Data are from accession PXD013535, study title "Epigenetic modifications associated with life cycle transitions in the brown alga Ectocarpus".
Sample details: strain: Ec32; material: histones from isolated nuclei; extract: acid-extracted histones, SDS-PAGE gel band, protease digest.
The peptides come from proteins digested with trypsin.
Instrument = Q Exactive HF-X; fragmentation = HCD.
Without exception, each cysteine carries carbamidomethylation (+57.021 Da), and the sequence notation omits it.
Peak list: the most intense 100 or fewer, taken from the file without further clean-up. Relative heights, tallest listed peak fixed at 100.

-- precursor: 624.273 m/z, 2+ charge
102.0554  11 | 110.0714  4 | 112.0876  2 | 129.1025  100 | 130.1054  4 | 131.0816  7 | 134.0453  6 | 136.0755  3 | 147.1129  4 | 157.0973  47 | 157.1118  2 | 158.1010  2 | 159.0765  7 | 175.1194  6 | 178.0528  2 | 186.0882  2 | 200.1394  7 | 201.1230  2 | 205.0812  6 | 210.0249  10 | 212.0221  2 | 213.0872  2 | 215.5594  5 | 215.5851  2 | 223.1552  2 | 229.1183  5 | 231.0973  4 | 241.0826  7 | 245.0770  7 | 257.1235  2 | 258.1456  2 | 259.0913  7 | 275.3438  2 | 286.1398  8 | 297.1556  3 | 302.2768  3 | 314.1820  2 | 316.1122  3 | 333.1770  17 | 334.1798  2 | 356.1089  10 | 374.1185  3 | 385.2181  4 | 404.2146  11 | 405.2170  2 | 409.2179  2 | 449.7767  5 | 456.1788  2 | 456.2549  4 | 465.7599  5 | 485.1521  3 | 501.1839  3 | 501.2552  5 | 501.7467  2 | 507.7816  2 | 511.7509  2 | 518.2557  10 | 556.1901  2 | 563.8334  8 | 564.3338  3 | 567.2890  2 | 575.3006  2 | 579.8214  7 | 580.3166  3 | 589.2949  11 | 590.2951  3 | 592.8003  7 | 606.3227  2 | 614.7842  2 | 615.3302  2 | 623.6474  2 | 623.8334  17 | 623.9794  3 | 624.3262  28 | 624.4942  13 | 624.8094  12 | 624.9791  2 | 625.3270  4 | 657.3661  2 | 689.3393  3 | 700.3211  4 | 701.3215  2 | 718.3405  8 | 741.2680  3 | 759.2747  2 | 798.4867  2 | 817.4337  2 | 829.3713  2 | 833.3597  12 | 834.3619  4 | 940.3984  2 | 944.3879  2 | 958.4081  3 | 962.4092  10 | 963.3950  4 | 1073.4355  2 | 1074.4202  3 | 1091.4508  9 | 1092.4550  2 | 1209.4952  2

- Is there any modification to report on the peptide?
  No, there is none to report.

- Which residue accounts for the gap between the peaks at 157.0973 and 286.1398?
  The peaks are 129.0425 apart, matching glutamate (E) with residue mass 129.0426.

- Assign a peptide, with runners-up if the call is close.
  #1 GVEEDEANAKAD: 0.99

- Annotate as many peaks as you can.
  134.05 → y1
205.08 → y2
333.18 → y3
404.21 → y4
518.26 → y5
589.29 → y6
718.34 → y7
833.36 → y8
962.41 → y9
1091.45 → y10
157.10 → b2
286.14 → b3
700.32 → y7-H2O
944.39 → y9-H2O
1073.44 → y10-H2O
1074.42 → y10-NH3
129.10 → a2
258.15 → a3
186.09 → int(AN)
200.14 → int(AK)
201.12 → int(VE-CO)
229.12 → int(VE)
231.10 → int(EE-CO)
241.08 → int(EE-H2O)
245.08 → int(ED)
257.12 → int(ANA)
259.09 → int(EE)
314.18 → int(NAK)
316.11 → int(DEA)
356.11 → int(EED-H2O)
374.12 → int(EED)
385.22 → int(ANAK)
102.06 → imm E
130.11 → a2+i
158.10 → b2+i
334.18 → y3+i
405.22 → y4+i
590.30 → y6+i
701.32 → y7-H2O+i
834.36 → y8+i
1092.46 → y10+i

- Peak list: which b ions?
  b2 and b3.

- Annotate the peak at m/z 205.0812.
  The m/z 205.0812 peak is y2, meaning the last 2 residues (AD), charge 1+.